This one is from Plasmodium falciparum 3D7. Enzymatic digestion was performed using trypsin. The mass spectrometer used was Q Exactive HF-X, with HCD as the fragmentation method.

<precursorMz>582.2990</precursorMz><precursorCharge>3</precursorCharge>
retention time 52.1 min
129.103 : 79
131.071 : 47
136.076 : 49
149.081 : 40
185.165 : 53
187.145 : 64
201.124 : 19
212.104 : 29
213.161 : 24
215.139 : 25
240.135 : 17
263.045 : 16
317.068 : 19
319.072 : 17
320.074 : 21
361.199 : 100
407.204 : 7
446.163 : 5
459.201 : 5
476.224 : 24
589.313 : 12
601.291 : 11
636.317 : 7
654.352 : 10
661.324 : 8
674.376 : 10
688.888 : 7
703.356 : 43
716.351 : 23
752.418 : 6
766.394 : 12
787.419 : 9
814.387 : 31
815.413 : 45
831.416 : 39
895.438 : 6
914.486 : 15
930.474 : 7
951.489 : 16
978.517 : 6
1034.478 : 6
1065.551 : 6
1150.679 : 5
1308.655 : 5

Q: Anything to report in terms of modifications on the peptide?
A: Negative.

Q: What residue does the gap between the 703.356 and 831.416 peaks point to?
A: That is a gap of 128.060, so it matches glutamine (Q) (residue mass 128.059).

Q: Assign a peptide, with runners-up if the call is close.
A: TLEKDEVVQNIDWR (prob. 0.99)

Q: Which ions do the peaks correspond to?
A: a2 at 187.15; b2 at 215.14; y2 at 361.20; y6-H2O++ at 407.20; y3-NH3 at 459.20; y3 at 476.22; y4 at 589.31; y5 at 703.36; b6 at 716.35; a7 at 787.42; y6-NH3 at 814.39; b7 at 815.41; y6 at 831.42; b8 at 914.49; y7 at 930.47

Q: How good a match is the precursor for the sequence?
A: The calculated m/z equals 582.3003; accordingly, the error equals -2.3 ppm.